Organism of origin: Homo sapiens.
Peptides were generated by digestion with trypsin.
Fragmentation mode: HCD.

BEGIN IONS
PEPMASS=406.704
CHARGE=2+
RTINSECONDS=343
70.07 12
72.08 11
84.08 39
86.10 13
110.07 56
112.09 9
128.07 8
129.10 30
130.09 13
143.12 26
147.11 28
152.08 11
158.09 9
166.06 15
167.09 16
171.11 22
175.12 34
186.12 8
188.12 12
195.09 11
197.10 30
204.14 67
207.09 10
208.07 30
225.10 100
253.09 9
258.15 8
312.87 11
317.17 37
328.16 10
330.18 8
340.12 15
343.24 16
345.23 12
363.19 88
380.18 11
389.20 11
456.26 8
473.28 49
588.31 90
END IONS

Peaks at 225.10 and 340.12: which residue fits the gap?
For a gap of 115.02, the match is aspartate (D), with residue mass 115.03.

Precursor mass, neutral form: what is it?
Take the m/z, subtract 1.00728, multiply what remains by 2, and you get 811.393 Da.

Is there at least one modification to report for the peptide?
None.

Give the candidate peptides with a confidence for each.
SHDQAVR
Confidence: confident

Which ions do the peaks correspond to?
225.10: b2 | 588.31: y5 | 363.19: y6 2+ | 110.07: imm. H | 473.28: y4 | 175.12: y1 | 197.10: a2 | 143.12: int(AV-CO) | 171.11: int(AV) | 340.12: b3 | 345.23: y3 | 72.08: imm. V | 207.09: b2-H2O | 158.09: y1-NH3 | 112.09: imm. R-NH3 | 253.09: int(HD) | 456.26: y4-NH3